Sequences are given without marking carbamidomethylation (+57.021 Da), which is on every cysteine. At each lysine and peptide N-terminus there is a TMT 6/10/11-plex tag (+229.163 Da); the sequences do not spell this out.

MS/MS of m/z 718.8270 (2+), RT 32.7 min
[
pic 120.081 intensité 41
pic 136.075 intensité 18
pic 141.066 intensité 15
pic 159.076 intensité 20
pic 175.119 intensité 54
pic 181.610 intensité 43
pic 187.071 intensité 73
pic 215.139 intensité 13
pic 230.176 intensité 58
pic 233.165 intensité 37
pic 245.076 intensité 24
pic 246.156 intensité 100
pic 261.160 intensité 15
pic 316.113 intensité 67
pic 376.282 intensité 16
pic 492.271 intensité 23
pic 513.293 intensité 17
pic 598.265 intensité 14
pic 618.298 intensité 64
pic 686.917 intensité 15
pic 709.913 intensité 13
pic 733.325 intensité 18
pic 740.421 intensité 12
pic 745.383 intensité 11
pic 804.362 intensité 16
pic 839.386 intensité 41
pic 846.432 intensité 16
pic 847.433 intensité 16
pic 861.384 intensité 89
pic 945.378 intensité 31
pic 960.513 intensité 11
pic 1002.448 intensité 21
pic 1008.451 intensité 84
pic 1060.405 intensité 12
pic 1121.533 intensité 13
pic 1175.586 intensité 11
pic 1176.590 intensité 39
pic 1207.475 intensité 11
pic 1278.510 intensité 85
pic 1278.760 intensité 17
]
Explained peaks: 175.12 y1, 598.27 y4, 945.38 y7, 1060.41 y8, 492.27 b2, 839.39 b5, 1002.45 b6, 120.08 imm(F), 136.08 imm(Y)
Leading candidate: FDMSEYMER (99%)
Molecular formula: C59[13C]4H94N13[15N]O20S2
Calculated mass: 1435.6315 Da
Precursor error: +5.5 ppm
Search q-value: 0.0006
Source protein: ATP-dependent Clp protease ATP-binding subunit ClpA (clpA, P0ABI1)
Protein positions: 519-527
Neutral mass: 1435.639 Da
Order not shown by the fragments: M3-E5, M7-E8

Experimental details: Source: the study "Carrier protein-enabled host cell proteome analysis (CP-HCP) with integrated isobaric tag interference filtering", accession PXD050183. organism=Escherichia coli. The sample: strain: DH5-alpha; material: cell lysate digest; medium: LB broth. Digest: trypsin. Acquisition details: instrument Orbitrap Fusion, fragmentation HCD.